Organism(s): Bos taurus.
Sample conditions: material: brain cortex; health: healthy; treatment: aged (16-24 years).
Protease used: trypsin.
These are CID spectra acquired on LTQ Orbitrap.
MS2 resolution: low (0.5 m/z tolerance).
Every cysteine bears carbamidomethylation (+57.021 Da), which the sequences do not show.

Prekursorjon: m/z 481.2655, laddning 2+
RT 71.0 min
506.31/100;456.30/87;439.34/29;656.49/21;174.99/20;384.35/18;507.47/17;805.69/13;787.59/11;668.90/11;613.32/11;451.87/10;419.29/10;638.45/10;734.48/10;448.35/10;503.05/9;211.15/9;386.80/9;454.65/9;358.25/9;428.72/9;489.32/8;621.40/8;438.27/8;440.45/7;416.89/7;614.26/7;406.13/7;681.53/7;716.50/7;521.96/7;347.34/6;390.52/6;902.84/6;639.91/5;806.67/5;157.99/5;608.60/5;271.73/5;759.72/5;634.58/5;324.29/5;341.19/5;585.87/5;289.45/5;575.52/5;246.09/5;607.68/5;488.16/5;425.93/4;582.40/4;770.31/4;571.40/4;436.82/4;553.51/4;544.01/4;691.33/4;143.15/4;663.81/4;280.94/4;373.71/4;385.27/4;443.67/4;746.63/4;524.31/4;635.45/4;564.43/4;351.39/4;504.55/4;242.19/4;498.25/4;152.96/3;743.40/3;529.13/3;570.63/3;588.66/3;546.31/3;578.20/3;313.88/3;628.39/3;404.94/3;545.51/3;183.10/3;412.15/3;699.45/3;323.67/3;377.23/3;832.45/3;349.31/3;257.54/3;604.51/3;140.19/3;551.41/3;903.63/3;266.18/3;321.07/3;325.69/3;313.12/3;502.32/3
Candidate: RALDLSMR
P(correct): 0.99
PTMs: none
Precursor error: -1.1 ppm
Intensity explained: 43%
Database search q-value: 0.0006
Protein match: Cytochrome b-c1 complex subunit 7 (UQCRB, P00129)
Protein's organism: Bos taurus
Neutral mass: 960.516 Da
Residues the ladder does not order: R1-A2, L5-S6
Peak identities: 211.15 -> b2-NH3, 324.29 -> b3-NH3, 439.34 -> b4-NH3, 440.45 -> b4-NH3 iso1, 456.30 -> b4, 489.32 -> y4-NH3, 506.31 -> y4, 507.47 -> y4 iso1, 551.41 -> b5-H2O, 621.40 -> y5, 638.45 -> b6-H2O, 656.49 -> b6, 716.50 -> y6-H2O, 734.48 -> y6, 787.59 -> b7